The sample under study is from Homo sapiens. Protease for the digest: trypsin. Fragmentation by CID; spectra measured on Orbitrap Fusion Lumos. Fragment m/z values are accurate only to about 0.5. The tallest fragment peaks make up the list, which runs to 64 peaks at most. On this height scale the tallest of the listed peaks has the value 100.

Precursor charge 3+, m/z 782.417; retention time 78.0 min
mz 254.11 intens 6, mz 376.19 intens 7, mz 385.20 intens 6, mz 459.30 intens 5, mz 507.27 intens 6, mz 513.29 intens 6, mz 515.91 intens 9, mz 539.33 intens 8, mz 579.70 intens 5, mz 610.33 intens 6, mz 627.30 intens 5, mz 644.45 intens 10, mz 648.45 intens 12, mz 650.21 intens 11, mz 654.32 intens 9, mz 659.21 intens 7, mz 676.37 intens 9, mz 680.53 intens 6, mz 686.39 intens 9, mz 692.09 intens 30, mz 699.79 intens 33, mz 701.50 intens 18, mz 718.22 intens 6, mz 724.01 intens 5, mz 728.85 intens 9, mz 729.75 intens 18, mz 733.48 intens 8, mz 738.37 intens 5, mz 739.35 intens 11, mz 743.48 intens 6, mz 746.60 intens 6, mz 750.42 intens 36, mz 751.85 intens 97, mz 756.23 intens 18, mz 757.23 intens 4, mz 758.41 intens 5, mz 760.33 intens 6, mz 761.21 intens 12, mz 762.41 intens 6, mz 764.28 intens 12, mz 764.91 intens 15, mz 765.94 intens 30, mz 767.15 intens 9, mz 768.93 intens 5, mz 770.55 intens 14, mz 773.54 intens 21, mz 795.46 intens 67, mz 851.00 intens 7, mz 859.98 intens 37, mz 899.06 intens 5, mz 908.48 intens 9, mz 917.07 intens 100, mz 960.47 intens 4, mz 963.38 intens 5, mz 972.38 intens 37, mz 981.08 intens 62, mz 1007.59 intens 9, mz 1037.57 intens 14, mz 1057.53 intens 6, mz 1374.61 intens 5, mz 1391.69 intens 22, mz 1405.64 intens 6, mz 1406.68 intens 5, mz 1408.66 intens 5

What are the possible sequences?
ASLLQNESTNEQLQIHYK[+229.1629]
Reliability: 99%

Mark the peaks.
b3-H2O = 254.11, y1 = 376.19, b4 = 385.20, y5++ = 459.30, b5 = 513.29, y6++ = 515.91, y2 = 539.33, b6-NH3 = 610.33, b6 = 627.30, y8++ = 644.45, y14+++ = 654.32, y3 = 676.37, y15+++ = 692.09, y9++ = 701.50, y16+++ = 729.75, b7-H2O = 738.37, b7-NH3 = 739.35, y10++ = 751.85, b7 = 756.23, b7 isotope = 757.23, y11++ = 795.46, y12-H2O++ = 851.00, y12++ = 859.98, y13++ = 917.07, y14++ = 981.08, y15++ = 1037.57

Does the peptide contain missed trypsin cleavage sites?
No.

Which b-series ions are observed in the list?
b4, b5, b6 and b7.